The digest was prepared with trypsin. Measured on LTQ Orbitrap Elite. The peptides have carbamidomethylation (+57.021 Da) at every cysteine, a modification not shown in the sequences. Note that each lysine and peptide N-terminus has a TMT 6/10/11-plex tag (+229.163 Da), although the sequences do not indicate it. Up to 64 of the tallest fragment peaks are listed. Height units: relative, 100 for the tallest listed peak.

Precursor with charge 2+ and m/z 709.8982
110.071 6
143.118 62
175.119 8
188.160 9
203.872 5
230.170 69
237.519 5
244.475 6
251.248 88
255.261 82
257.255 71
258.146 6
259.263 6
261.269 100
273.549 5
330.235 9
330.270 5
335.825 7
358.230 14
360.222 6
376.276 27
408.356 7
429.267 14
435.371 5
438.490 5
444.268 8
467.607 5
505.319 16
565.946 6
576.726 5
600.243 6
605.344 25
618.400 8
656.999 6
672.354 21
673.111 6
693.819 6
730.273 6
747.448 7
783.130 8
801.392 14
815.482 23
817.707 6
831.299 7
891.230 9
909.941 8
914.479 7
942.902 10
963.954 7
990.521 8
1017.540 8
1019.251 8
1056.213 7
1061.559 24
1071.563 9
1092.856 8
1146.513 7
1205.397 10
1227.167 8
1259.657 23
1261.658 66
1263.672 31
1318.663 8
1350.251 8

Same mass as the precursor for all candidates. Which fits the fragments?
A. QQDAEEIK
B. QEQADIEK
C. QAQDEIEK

Which one? C, QAQDEIEK.

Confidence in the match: 99%
Fragment matches:
| m/z | ion |
|---|---|
| 230.170 | cleaved tag |
| 376.276 | y1 |
| 1061.559 | y7 |
| 672.354 | b4 |
| 505.319 | y2 |
| 801.392 | b5 |
| 429.267 | b2 |
| 358.230 | b1 |
| 330.235 | a1 |
| 618.400 | y3 |
| 990.521 | y6 |
| 747.448 | y4 |
| 914.479 | b6 |